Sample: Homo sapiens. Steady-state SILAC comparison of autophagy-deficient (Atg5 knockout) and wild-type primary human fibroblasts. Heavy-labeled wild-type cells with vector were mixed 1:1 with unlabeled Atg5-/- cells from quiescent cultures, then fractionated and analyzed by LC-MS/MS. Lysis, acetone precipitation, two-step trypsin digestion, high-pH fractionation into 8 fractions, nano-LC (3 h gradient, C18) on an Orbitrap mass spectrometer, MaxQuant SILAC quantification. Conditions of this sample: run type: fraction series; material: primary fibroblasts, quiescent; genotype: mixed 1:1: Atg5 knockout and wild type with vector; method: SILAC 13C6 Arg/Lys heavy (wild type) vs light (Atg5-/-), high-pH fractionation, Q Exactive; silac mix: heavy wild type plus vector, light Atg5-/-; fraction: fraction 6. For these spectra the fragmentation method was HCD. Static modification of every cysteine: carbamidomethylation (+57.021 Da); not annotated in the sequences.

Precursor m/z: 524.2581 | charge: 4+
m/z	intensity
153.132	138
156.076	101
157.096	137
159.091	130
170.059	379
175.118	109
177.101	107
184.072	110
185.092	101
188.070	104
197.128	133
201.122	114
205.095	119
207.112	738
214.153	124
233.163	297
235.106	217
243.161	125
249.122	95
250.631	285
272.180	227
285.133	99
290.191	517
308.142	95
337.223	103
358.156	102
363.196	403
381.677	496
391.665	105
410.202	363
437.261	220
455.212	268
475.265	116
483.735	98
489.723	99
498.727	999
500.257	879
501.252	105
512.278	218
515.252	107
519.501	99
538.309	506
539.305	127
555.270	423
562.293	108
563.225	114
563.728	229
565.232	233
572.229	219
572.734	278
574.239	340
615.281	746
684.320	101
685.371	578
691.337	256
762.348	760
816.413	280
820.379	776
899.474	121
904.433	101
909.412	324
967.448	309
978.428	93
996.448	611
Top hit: QILHSEEFLSFFDHSTR selected as M+1 (high, 90%)
PTMs: none
Chemical formula: C95H137N25O29
Theoretical neutral mass: 2092.0014 Da
Share of listed intensity explained: 59%
Observed mass: 2093.003 Da (M+1 peak)
Marked peaks: y1+ 175.118, int LS 201.122, int SF-CO 207.112, a2+ 214.153, int SF 235.106, y4++ 250.631, y5++ 308.142, b3-H2O+ 337.223, y3+ 363.196, y6++ 381.677, b7-H2O++ 410.202, y7++ 455.212, b4-NH3+ 475.265, b8-H2O++ 483.735, y8-H2O++ 489.723, y8++ 498.727, y4+ 500.257, prec-H2O++++ 519.501, y9++ 555.270, b5-NH3+ 562.293, y5+ 615.281, y11-H2O++ 684.320, b6-NH3+ 691.337, y6+ 762.348, b7-NH3+ 820.379, y7+ 909.412, b8-NH3+ 967.448, y8-H2O+ 978.428, y8+ 996.448